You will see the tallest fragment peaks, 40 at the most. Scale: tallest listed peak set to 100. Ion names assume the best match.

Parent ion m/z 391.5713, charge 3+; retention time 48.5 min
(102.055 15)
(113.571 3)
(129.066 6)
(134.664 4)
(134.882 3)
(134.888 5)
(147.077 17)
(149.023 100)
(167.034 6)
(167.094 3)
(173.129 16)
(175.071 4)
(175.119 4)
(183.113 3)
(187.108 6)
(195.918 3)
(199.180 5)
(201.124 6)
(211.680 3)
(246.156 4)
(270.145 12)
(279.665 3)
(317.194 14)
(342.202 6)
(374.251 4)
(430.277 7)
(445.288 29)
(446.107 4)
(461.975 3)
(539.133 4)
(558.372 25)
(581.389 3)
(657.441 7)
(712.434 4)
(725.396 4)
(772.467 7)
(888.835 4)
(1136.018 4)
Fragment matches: 374.251 = y(3), 445.288 = y(4), 558.372 = y(5), 657.441 = y(6), 772.467 = y(7), 175.071 = b(2), 270.145 = b(3)-H2O, 147.077 = a(2), 342.202 = int(LLD)
Proposed peptide: SSLLDVLAARK
Assignment confidence: confident, 99%
Not ruled out: none
Mods: none; Molecular formula: C51H93N15O16; Theoretical neutral mass: 1171.6925 Da; Precursor mass error: -0.3 ppm; Bond coverage: 6 of 10; Protein match: Broad substrate specificity ATP-binding cassette transporter ABCG2 (Abcg2, Q7TMS5); Location: 86-96; Measured neutral mass: 1171.692 Da

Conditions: Material from Mus musculus was analysed. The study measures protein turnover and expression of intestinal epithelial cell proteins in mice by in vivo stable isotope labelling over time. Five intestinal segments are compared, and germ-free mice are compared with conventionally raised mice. Sample conditions: treatment: germ-free. Proteolysis: trypsin. The method of fragmentation was HCD.